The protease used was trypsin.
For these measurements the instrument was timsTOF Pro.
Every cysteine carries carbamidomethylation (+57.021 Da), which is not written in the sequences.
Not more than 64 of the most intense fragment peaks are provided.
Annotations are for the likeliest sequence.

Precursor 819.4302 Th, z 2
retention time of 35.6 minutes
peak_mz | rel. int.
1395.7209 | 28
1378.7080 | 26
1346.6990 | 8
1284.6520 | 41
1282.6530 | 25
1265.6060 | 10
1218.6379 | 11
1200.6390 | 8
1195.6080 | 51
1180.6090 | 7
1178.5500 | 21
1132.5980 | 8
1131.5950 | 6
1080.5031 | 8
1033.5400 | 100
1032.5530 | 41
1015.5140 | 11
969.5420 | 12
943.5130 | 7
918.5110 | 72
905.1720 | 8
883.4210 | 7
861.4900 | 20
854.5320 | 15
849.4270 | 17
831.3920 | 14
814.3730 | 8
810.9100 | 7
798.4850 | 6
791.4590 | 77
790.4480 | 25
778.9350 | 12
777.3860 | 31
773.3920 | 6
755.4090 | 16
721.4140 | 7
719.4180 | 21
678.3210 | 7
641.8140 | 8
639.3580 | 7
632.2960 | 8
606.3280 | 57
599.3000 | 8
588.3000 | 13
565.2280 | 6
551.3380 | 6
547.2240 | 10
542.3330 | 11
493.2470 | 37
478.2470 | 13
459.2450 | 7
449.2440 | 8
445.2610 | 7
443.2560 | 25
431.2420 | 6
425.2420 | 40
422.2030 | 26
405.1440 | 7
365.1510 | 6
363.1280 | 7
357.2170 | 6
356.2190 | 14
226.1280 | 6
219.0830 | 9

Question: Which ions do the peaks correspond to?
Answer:
y4 422.2030
y5 +A 493.2470
y6 +I 606.3280
y7 +I 719.4180
y8 +A 790.4480
y9 +A 861.4900
y9(2+) 431.2420
y10 +G 918.5110
y12 +YN 1195.6080
y13 +S 1282.6530
y13(2+) 641.8140
y14 +L 1395.7209
b3 +[Acetyl]-SIL 356.2190
b4 +S 443.2560
b7 +YNG 777.3860
b10 +AAI 1032.5530
y6-64 542.3330
y13-17 1265.6060
y14-17 1378.7080
b4-18 425.2420
b5-18 588.3000
b8-17 831.3920
b10-17 1015.5140
precursor-17(2+) 810.9100

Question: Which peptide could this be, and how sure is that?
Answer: [Acetyl]-SILSYNGAAIIAM[Oxidation]AGK
P(correct): 0.99

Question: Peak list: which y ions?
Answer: y4, y5, y6, y7, y8, y9, y10, y12, y13 and y14.

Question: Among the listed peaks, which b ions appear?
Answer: b3, b4, b7 and b10.

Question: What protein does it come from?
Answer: Proteasome subunit beta (L914_12222, W2KWS1), residues 2 to 17.

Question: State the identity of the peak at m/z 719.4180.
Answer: The signal at m/z 719.4180 is annotated y7: the last 7 residues (IIAMAGK), charge 1+.